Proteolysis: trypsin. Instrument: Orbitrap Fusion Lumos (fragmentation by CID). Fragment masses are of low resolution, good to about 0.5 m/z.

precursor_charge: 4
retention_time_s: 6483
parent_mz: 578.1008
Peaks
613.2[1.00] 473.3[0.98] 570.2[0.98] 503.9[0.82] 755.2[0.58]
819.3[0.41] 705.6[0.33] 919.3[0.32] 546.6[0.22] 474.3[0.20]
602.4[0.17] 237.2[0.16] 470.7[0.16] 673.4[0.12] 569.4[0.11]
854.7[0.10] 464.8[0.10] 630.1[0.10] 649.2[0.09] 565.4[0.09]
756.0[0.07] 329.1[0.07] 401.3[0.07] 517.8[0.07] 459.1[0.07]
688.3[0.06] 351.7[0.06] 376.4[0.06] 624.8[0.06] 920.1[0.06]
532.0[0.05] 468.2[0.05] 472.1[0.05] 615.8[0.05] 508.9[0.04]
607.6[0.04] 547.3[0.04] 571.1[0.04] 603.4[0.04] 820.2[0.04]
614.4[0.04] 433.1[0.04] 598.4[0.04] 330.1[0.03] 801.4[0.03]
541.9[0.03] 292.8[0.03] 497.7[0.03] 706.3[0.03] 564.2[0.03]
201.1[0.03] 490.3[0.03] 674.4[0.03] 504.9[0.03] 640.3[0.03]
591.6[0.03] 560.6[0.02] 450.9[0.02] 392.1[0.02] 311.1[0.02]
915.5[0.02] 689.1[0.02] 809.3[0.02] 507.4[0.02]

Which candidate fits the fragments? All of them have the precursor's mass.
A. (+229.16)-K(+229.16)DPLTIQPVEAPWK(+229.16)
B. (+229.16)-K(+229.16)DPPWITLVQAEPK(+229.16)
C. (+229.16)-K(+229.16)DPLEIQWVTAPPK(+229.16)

B, peptide (+229.16)-K(+229.16)DPPWITLVQAEPK(+229.16). Matched fragment ions of the b and y series: 7 for A, 20 for B and 7 for C.

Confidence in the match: 99%
Identified fragments:
* 473.3 = y2 +PK(+229.16)
* 237.2 = y2(2+)
* 602.4 = y3 +E
* 673.4 = y4 +A
* 801.4 = y5 +Q
* 649.2 = b7(2+)
* 705.6 = b8(2+) +L
* 755.2 = b9(2+) +V
* 819.3 = b10(2+) +Q
* 854.7 = b11(2+) +A
* 919.3 = b12(2+) +E
* 474.3 = y2 isotope
* 603.4 = y3 isotope